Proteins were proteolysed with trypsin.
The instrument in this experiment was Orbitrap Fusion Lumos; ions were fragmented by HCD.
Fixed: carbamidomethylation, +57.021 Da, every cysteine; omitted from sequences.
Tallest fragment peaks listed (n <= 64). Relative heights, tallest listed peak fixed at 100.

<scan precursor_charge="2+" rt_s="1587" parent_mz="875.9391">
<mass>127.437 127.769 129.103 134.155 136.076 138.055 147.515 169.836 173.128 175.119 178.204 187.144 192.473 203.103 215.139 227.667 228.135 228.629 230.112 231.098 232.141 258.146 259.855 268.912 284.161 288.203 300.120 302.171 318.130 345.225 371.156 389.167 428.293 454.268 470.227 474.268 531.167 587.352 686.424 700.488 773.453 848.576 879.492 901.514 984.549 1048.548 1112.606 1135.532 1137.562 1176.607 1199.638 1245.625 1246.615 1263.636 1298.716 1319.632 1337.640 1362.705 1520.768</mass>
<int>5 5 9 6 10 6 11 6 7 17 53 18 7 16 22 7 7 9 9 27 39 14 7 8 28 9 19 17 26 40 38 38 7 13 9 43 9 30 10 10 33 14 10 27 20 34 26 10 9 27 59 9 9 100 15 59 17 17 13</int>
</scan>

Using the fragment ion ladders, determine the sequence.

Converting the precursor at m/z 875.9391 (2+) to neutral mass gives 1749.864 Da.

The y series is read from the C-terminus and starts from water plus a proton (19.018):
y1 175.119: +156.101 = R
y2 232.141: +57.022 = G
y3 345.225: +113.084 = L/I
y4 474.268: +129.043 = E
y5 587.352: +113.084 = L/I
y6 686.424: +99.072 = V
y7 773.453: +87.029 = S
y8 901.514: +128.061 = Q
y9 1048.548: +147.034 = M(+15.99)
y10 1176.607: +128.059 = Q
y11 1263.636: +87.029 = S
y12 1362.705: +99.069 = V
y14 1520.768: +158.063 = a gap (could be A + S, or G + T, in either order)
MH+ exceeds the last y ion by 230.10, corresponding to a gap (could be E + T, or M + V, in either order)

b ladder from the N-terminus, baseline proton = 1.007:
b2 231.098: +230.091 = a gap (could be E + T, or M + V, in either order)
b3 318.130: +87.032 = S
b4 389.167: +71.037 = A

From these steps alone: [230.091]SAVSQM[Oxidation]QSVLELGR. L is written for L/I.

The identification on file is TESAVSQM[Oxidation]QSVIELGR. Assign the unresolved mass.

- TE: calculated 230.090, observed 230.091
Peptide mass: 1749.857 Da (calculated).

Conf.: near certain
Peak annotations: 175.119 y1; 203.103 a2; 231.098 b2; 232.141 y2; 258.146 internal-SAV; 300.120 b3-H2O; 318.130 b3; 345.225 y3; 371.156 b4-H2O; 389.167 b4; 470.227 b5-H2O; 474.268 y4; 587.352 y5; 686.424 y6; 773.453 y7; 901.514 y8; 984.549 y9-CH4SO; 1048.548 y9; 1112.606 y10-CH4SO; 1176.607 y10; 1199.638 y11-CH4SO; 1245.625 y11-H2O; 1246.615 y11-NH3; 1263.636 y11; 1298.716 y12-CH4SO; 1362.705 y12; 1520.768 y14